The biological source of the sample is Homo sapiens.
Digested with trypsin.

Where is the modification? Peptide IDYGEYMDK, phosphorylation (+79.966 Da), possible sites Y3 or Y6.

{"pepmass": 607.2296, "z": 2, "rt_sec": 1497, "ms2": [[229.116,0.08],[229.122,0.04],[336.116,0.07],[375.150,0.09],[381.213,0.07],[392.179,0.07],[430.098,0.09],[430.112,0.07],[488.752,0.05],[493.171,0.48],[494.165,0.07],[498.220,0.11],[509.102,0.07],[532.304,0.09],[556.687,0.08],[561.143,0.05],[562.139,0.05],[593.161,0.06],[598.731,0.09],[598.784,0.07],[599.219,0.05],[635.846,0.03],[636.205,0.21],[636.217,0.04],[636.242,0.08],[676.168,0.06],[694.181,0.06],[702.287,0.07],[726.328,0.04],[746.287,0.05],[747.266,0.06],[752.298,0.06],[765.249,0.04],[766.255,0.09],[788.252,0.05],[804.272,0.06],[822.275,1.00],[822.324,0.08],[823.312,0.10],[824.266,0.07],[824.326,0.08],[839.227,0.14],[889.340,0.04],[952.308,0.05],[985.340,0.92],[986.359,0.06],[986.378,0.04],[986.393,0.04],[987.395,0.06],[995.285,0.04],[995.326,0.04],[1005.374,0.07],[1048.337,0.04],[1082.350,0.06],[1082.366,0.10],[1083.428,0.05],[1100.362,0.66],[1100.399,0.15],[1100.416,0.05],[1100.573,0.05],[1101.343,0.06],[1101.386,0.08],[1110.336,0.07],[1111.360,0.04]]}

Evidence: b3 at 392.179, y4 at 636.205 and y6 at 822.275. Fits Y6. Does not fit Y3. Assigned site Y6: IDYGEY[+79.9663]MDK.

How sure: 99%
Peak assignments: 229.116: b2, 336.116: int DYG, 392.179: b3, 430.098: int GEY[+79.9663], 493.171: y7++, 561.143: int GEY[+79.9663]M, 593.161: int YGEY[+79.9663], 636.205: y4, 765.249: y5, 804.272: y6-H2O, 822.275: y6, 952.308: b7, 985.340: y7, 1082.350: y8-H2O, 1100.362: y8